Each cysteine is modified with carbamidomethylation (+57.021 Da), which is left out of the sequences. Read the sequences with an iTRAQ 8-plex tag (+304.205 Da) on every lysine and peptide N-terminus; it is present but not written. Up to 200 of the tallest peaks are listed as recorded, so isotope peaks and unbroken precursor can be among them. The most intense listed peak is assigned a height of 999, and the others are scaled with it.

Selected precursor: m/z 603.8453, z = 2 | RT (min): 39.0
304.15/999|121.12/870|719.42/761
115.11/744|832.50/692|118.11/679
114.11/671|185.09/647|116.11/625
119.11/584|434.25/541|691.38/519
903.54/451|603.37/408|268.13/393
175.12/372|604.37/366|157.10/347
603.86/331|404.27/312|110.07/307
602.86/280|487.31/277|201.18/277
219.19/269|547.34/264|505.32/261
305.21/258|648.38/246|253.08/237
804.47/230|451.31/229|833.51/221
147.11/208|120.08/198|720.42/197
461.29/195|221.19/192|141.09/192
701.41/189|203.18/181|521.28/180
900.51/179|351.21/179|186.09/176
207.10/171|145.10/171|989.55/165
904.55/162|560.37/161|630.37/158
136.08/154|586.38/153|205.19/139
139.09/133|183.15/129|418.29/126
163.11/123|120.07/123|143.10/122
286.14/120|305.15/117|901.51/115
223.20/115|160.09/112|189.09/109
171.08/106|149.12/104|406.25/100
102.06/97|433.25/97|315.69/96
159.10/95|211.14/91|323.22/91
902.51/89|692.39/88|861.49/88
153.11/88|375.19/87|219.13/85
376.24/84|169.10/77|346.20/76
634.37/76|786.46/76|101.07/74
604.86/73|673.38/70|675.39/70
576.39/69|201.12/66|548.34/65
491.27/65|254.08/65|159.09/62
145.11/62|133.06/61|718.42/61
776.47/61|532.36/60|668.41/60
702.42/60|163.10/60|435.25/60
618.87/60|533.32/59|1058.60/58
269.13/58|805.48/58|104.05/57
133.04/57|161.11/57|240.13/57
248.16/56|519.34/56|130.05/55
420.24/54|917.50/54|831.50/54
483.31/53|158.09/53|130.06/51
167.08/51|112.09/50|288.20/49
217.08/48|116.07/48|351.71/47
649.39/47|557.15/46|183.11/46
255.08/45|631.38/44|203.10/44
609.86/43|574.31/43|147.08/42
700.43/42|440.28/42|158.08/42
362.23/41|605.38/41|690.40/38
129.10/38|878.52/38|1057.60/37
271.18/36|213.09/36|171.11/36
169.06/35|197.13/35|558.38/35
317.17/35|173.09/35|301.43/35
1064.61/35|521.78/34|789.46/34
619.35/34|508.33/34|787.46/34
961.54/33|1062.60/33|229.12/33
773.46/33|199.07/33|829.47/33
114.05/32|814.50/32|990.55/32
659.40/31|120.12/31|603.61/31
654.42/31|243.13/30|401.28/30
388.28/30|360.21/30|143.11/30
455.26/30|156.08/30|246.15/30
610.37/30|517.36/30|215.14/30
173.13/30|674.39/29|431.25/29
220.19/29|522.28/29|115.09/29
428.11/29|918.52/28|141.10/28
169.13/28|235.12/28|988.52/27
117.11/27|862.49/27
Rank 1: EITALAPST
How sure: almost certain
Molecular formula: C46[13C]7H91N12[15N]O18
Monoisotopic mass: 1205.6810 Da
Share of listed intensity explained: 39%
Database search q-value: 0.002
Observed mass: 1205.676 Da
Order not shown by the fragments: S8-T9
What each peak is:
m/z 102.06: y1-H2O+
m/z 114.11: reporter ion
m/z 115.11: reporter ion
m/z 116.11: reporter ion
m/z 117.11: reporter ion
m/z 118.11: reporter ion
m/z 119.11: reporter ion
m/z 120.12: reporter ion
m/z 121.12: reporter ion
m/z 189.09: y2-H2O+
m/z 207.10: y2+
m/z 286.14: y3-H2O+
m/z 304.15: y3+
m/z 305.15: y3+ isotope
m/z 375.19: y4+
m/z 406.25: a1+
m/z 434.25: b1+
m/z 435.25: b1+ isotope
m/z 519.34: a2+
m/z 547.34: b2+
m/z 548.34: b2+ isotope
m/z 630.37: b3-H2O+
m/z 631.38: b3-H2O+ isotope
m/z 648.38: b3+
m/z 649.39: b3+ isotope
m/z 701.41: b4-H2O+
m/z 702.42: b4-H2O+ isotope
m/z 719.42: b4+
m/z 720.42: b4+ isotope
m/z 832.50: b5+
m/z 833.51: b5+ isotope
m/z 903.54: b6+
m/z 904.55: b6+ isotope

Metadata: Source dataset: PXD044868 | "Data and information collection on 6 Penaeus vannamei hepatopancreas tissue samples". This sample is of Penaeus vannamei origin. Conditions of this sample: material: hepatopancreas; treatment: white spot syndrome virus infection; time: 12 h post infection. enzyme=trypsin. Mass spectrometer: Q Exactive HF.